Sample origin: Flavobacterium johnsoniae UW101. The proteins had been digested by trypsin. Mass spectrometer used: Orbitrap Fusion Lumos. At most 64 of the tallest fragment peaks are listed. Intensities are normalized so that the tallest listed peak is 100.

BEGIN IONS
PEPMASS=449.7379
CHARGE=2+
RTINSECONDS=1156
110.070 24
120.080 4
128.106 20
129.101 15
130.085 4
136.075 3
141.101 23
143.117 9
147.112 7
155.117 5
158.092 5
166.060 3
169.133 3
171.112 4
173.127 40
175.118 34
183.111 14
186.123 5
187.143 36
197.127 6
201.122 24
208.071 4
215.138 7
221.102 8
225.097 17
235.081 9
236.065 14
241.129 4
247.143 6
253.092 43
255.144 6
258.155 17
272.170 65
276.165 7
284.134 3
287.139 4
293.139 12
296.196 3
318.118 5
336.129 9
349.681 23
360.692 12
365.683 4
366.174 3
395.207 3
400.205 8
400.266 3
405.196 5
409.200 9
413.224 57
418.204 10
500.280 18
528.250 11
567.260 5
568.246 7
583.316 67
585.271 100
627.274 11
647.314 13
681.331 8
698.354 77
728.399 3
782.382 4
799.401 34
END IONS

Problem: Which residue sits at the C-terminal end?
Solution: Arginine, written R.

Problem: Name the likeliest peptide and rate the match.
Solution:
1. VTLGN[Deamidated]HTR: 99%

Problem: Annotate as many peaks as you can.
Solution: y5 at 585.271 | y6 at 698.354 | y3 at 413.224 | internal N[Deamidated]H at 253.092 | a2 at 173.127 | internal TL-CO at 187.143 | y1 at 175.118 | y7 at 799.401 | imm(H) at 110.070 | b2 at 201.122 | y6²⁺ at 349.681 | internal N[Deamidated]H-CO at 225.097 | y2-H2O at 258.155 | b2-H2O at 183.111 | y5²⁺ at 293.139 | y4 at 528.250 | internal LG-CO at 143.117 | y7²⁺ at 400.205 | y6-NH3 at 681.331 | y2 at 276.165 | internal TL at 215.138 | y5-NH3 at 568.246 | internal TL-H2O at 197.127 | y5-H2O at 567.260 | y1-NH3 at 158.092 | y7-NH3 at 782.382 | internal LG at 171.112 | b3-H2O at 296.196 | y5-H2O²⁺ at 284.134

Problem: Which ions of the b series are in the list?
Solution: b2.

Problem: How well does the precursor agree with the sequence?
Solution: The theoretical m/z is 449.7407, which gives an error of -6.2 ppm.

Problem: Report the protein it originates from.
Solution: Metal dependent phosphohydrolase (Fjoh_4928, A5FA42), residues 227 to 234.